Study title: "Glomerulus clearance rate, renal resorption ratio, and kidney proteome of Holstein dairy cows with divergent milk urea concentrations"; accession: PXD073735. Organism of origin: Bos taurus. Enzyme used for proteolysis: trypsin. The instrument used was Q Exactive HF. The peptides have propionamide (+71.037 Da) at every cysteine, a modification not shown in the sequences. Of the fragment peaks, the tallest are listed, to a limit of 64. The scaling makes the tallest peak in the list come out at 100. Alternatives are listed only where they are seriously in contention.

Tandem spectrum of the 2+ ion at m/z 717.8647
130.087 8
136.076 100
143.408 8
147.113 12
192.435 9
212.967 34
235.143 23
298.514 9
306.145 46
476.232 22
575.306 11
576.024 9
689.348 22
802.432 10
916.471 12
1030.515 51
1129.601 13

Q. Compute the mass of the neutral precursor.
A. 1433.715 Da, obtained as 2 × (m/z − 1.00728).

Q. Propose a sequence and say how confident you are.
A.
* AAYVNNLNVAEEK | 99%

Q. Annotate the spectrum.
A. 130.087 (y1-NH3), 136.076 (imm. Y), 147.113 (y1), 306.145 (b3), 476.232 (y4), 575.306 (y5), 689.348 (y6), 802.432 (y7), 916.471 (y8), 1030.515 (b10), 1129.601 (y10)

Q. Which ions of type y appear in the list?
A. y1, y4, y5, y6, y7, y8 and y10.